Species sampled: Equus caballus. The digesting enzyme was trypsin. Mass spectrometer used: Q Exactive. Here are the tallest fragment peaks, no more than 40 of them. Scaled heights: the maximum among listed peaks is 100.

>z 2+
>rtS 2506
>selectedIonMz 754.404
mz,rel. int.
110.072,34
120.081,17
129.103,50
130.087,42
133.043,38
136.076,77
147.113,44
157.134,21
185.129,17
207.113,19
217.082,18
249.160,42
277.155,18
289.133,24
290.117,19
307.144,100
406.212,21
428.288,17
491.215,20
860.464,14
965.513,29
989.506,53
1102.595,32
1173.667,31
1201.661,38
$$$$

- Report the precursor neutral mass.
  (m/z − 1.00728) × 2 = 1506.793 Da.

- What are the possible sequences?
  YLIQRGEEIVC[Carbamidomethyl]K
Assignment confidence: very strong

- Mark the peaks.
  129.103 y1-H2O
130.087 y1-NH3
133.043 imm C(cam)
136.076 imm Y
147.113 y1
249.160 a2
277.155 b2
289.133 y2-H2O
290.117 y2-NH3
307.144 y2
406.212 y3
860.464 b7
989.506 b8
1102.595 b9
1173.667 a10
1201.661 b10

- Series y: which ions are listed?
  y1, y2 and y3.

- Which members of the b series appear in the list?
  b2, b7, b8, b9 and b10.